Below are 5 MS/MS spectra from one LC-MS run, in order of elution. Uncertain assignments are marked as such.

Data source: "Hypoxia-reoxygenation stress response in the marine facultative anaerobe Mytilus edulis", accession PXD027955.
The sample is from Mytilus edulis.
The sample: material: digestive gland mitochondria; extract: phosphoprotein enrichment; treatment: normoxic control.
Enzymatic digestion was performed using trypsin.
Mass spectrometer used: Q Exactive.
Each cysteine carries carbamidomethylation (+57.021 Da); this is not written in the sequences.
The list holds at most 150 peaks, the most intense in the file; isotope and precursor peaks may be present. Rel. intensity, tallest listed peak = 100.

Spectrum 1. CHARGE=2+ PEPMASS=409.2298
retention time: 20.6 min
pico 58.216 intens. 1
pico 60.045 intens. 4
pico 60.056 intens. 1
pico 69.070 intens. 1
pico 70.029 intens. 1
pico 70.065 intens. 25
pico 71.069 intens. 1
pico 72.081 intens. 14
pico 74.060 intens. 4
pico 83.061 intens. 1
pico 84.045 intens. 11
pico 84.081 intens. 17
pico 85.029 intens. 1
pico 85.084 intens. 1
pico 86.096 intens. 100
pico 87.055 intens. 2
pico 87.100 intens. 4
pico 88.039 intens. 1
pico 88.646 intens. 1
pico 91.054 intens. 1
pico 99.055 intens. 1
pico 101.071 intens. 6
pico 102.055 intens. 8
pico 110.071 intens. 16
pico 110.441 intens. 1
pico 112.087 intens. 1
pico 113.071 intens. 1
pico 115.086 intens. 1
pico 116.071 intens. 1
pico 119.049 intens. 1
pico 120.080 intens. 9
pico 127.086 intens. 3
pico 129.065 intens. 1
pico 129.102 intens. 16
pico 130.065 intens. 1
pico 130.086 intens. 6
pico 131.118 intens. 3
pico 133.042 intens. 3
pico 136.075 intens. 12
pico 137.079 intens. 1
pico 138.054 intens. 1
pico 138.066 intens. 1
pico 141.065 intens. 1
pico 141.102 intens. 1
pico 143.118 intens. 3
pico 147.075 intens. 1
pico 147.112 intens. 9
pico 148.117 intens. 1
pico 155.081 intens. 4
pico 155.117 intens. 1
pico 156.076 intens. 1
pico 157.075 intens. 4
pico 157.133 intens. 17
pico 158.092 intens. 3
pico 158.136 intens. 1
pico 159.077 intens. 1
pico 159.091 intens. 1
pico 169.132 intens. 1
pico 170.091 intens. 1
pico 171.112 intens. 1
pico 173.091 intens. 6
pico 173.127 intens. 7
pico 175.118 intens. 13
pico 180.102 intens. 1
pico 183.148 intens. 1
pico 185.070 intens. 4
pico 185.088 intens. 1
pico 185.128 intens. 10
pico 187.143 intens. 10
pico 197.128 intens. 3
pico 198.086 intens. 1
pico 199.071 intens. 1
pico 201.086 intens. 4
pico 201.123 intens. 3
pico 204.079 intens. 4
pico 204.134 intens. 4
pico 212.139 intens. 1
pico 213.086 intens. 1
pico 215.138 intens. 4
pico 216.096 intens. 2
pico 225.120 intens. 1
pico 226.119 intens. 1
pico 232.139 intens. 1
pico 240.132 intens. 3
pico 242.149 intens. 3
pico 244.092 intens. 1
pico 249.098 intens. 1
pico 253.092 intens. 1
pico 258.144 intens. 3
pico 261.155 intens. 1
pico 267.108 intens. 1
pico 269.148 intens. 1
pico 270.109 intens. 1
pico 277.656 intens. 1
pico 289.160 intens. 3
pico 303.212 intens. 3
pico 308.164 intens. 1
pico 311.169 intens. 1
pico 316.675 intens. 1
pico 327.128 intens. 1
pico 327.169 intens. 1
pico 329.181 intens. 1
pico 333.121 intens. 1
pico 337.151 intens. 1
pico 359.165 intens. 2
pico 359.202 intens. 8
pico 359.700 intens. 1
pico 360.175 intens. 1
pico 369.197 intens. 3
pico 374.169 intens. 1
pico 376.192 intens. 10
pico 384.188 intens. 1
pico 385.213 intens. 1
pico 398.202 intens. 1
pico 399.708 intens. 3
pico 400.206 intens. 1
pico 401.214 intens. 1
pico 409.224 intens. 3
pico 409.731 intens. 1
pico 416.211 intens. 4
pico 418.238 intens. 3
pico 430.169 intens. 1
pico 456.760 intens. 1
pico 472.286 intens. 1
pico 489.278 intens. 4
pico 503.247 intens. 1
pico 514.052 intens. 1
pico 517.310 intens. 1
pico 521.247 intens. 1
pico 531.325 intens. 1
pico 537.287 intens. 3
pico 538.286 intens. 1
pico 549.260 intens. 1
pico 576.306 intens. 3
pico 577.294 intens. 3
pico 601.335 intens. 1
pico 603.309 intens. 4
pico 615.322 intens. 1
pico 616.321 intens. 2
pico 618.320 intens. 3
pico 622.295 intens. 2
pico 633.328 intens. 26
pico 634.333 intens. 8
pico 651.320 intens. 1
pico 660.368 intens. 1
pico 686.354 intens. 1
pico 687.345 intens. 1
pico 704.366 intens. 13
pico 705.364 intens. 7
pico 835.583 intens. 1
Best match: LAGSISGGR [high]
Mods: none; Chemical formula: C33H60N12O12; Precursor error: -0.4 ppm; Protein's organism: Mytilus edulis; Precursor neutral mass: 816.445 Da
Marked peaks:
| m/z | ion |
|---|---|
| 60.05 | imm S |
| 86.10 | imm L/I |
| 87.10 | imm L/I isotope |
| 101.07 | int(AG-CO) |
| 112.09 | imm R-NH3 |
| 129.07 | int(AG) |
| 157.13 | a2 |
| 158.09 | y1-NH3 |
| 158.14 | a2 isotope |
| 173.13 | int(SI-CO) |
| 175.12 | y1 |
| 185.13 | b2 |
| 198.09 | int(AGS-H2O) |
| 201.12 | int(SI) |
| 216.10 | int(AGS) |
| 232.14 | y2 |
| 240.13 | int(GSI-H2O) |
| 242.15 | b3 |
| 258.14 | int(GSI) |
| 289.16 | y3 |
| 308.16 | y7-H2O^2+ |
| 311.17 | b4-H2O |
| 329.18 | b4 |
| 359.17 | y4-NH3 |
| 376.19 | y4 |
| 489.28 | y5 |
| 576.31 | y6 |
| 615.32 | y7-H2O |
| 633.33 | y7 |
| 634.33 | y7 isotope |
| 686.35 | y8-H2O |
| 687.35 | y8-NH3 |
| 704.37 | y8 |
| 705.36 | y8 isotope |

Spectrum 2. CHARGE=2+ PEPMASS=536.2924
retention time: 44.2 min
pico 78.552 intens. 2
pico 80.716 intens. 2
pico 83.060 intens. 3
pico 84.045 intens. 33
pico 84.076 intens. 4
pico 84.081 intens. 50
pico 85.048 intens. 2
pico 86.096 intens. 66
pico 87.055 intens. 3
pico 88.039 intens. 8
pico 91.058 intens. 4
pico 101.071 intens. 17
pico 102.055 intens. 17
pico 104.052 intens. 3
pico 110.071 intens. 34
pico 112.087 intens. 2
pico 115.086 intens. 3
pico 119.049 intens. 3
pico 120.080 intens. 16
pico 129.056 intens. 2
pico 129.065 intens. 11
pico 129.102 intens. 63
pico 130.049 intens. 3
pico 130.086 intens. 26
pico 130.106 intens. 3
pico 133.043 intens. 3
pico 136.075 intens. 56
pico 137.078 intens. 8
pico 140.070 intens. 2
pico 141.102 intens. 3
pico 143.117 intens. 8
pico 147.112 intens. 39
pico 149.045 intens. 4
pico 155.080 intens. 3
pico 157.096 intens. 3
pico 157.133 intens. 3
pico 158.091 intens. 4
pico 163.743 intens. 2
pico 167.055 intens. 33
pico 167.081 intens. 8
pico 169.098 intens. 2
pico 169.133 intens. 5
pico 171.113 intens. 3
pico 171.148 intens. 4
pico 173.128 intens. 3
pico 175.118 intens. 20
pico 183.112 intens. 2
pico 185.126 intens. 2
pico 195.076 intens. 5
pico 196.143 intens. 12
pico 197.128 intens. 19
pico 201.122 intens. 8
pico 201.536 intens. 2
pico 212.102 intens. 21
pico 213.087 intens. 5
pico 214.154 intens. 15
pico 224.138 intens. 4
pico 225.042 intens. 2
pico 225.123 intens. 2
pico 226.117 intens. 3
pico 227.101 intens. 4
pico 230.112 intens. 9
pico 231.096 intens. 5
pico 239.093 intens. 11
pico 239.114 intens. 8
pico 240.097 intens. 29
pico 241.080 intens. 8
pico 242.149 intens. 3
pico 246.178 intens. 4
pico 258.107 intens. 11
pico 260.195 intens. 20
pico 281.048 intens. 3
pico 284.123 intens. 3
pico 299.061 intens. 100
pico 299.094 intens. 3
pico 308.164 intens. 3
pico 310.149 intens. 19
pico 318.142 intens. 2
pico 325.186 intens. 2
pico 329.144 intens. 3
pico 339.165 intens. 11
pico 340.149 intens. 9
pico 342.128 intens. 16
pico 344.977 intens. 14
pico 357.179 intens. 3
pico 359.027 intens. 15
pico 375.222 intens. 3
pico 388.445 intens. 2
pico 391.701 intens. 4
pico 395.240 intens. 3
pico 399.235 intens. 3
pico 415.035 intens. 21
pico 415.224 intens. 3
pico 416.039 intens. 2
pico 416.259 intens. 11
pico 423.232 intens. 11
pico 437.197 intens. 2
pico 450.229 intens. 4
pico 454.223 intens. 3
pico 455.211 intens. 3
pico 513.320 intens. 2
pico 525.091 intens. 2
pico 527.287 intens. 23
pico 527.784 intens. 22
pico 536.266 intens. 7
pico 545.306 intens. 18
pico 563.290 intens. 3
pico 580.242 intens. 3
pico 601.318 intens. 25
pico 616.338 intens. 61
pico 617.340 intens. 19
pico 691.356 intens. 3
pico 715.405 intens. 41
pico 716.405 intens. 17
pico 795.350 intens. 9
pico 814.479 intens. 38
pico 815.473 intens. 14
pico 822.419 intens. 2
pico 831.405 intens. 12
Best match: QEVVAEQLR [high]
Mods: none; Chemical formula: C45H78N14O16; Precursor error: -1.7 ppm; Protein's organism: Mytilus edulis; Precursor neutral mass: 1070.570 Da
Marked peaks:
| m/z | ion |
|---|---|
| 84.05 | imm E-H2O |
| 85.05 | imm E-H2O isotope |
| 86.10 | imm L/I |
| 101.07 | a1 |
| 102.06 | imm E |
| 112.09 | imm R-NH3 |
| 158.09 | y1-NH3 |
| 175.12 | y1 |
| 230.11 | a2 |
| 240.10 | b2-H2O |
| 241.08 | b2-NH3 |
| 258.11 | b2 |
| 329.14 | int(AEQ) |
| 339.17 | b3-H2O |
| 340.15 | b3-NH3 |
| 357.18 | b3 |
| 399.24 | y3-NH3 |
| 416.26 | y3 |
| 527.29 | b5 |
| 545.31 | y4 |
| 616.34 | y5 |
| 617.34 | y5 isotope |
| 715.41 | y6 |
| 716.41 | y6 isotope |
| 814.48 | y7 |

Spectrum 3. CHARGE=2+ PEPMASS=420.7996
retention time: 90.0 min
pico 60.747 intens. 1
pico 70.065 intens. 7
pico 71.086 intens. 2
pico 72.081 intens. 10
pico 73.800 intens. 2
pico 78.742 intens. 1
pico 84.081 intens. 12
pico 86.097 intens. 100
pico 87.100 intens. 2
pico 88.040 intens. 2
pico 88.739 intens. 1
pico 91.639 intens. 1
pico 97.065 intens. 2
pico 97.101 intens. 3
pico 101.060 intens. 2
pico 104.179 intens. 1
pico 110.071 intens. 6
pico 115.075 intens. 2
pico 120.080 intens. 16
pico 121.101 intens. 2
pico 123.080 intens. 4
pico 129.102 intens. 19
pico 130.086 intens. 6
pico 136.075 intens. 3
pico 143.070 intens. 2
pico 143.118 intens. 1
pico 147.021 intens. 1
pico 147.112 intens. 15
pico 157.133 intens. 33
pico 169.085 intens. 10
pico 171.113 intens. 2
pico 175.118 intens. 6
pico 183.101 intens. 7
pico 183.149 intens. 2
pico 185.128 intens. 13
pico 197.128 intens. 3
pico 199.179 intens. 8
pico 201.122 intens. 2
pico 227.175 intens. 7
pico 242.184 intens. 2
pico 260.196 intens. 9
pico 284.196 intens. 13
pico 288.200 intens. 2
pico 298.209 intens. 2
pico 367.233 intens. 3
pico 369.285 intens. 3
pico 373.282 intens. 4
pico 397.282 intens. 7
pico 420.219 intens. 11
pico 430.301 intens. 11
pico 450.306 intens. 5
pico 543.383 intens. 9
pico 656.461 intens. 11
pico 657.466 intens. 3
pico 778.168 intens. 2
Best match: ALLIGIIK [high]
Mods: none; Chemical formula: C41H77N9O9; Precursor error: +0.3 ppm; Protein's organism: Mytilus edulis; Precursor neutral mass: 839.585 Da
Marked peaks:
| m/z | ion |
|---|---|
| 84.08 | imm K-NH3 |
| 86.10 | imm L/I |
| 87.10 | imm L/I isotope |
| 129.10 | y1-H2O |
| 130.09 | y1-NH3 |
| 143.12 | int(IG-CO) |
| 147.11 | y1 |
| 157.13 | a2 |
| 171.11 | int(IG) |
| 185.13 | b2 |
| 199.18 | int(LL-CO) |
| 227.18 | int(LL) |
| 242.18 | y2-H2O |
| 260.20 | y2 |
| 284.20 | int(LIG) |
| 298.21 | b3 |
| 373.28 | y3 |
| 397.28 | int(LLIG) |
| 430.30 | y4 |
| 450.31 | b5-H2O |
| 543.38 | y5 |
| 656.46 | y6 |
| 657.47 | y6 isotope |

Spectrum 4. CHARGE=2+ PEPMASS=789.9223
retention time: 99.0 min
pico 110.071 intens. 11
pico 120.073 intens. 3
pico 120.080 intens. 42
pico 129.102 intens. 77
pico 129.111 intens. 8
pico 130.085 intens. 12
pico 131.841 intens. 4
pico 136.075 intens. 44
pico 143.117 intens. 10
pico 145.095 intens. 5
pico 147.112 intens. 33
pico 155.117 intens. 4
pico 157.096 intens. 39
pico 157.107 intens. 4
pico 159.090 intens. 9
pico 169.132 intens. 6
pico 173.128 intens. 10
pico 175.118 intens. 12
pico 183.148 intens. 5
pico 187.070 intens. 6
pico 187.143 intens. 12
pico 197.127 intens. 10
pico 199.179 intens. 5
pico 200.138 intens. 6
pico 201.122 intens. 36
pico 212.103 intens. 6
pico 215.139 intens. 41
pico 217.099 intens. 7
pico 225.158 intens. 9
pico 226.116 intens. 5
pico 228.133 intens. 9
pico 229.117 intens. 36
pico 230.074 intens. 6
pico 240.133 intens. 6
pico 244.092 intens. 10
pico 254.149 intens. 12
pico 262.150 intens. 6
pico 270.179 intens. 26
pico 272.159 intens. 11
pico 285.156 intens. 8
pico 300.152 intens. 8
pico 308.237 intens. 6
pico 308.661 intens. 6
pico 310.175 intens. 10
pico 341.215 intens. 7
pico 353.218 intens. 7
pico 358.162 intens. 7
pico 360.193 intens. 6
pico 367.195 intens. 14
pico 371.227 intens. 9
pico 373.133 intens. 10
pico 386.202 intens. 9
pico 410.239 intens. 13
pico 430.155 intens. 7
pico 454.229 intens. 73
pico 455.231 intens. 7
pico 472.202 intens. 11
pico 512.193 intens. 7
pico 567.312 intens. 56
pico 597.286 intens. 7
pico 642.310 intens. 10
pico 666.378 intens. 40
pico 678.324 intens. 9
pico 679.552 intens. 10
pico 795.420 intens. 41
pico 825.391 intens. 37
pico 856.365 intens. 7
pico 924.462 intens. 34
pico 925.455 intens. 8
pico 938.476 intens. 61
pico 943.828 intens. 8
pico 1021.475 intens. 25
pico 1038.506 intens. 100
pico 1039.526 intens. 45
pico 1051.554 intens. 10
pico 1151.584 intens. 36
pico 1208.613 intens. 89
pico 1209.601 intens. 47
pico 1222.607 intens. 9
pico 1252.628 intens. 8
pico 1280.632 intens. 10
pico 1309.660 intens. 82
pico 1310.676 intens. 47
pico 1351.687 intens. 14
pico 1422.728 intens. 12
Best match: GVLTGINEEVLSGYK [high]
Mods: none; Chemical formula: C70H115N17O24; Precursor error: -0.0 ppm; Protein's organism: Mytilus edulis; Precursor neutral mass: 1577.830 Da
Marked peaks:
| m/z | ion |
|---|---|
| 129.10 | a2 |
| 130.09 | y1-NH3 |
| 136.08 | imm Y |
| 147.11 | y1 |
| 157.10 | b2 |
| 173.13 | int(LS-CO) |
| 187.14 | int(LT-CO) |
| 197.13 | int(LT-H2O) |
| 200.14 | int(IN-CO) |
| 201.12 | int(LS) |
| 215.14 | int(LT) |
| 228.13 | int(IN) |
| 229.12 | int(EV) |
| 244.09 | int(NE) |
| 254.15 | int(LTG-H2O) |
| 270.18 | b3 |
| 272.16 | int(LTG) |
| 285.16 | int(GIN) |
| 310.18 | y2 |
| 353.22 | b4-H2O |
| 367.20 | y3 |
| 371.23 | b4 |
| 373.13 | int(NEE) |
| 386.20 | int(TGIN) |
| 410.24 | b5-H2O |
| 454.23 | y4 |
| 455.23 | y4 isotope |
| 472.20 | int(NEEV) |
| 567.31 | y5 |
| 666.38 | y6 |
| 795.42 | y7 |
| 924.46 | y8 |
| 1021.48 | y9-NH3 |
| 1038.51 | y9 |
| 1151.58 | y10 |
| 1208.61 | y11 |
| 1252.63 | b13-NH3 |
| 1309.66 | y12 |
| 1422.73 | y13 |

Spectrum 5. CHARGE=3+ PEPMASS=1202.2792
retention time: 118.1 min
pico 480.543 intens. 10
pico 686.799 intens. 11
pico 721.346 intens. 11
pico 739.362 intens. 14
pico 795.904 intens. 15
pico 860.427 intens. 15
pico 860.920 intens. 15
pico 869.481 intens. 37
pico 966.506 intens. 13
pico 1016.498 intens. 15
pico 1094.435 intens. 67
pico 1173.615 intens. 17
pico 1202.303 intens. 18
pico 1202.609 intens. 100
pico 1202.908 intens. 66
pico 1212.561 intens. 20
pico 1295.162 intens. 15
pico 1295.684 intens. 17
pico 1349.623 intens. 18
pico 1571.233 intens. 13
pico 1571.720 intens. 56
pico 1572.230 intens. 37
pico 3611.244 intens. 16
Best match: RLNELCPEAEHKLEIVEADLTKPESWEAAVK [low]
Precursor neutral mass: 3603.816 Da
Marked peaks:
| m/z | ion |
|---|---|
| 739.36 | b12^2+ |
| 795.90 | b13^2+ |
| 860.43 | b14^2+ |
| 966.51 | b16^2+ |
| 1016.50 | y9 |
| 1212.56 | b10 |
| 1295.16 | b22^2+ |
| 1349.62 | b11 |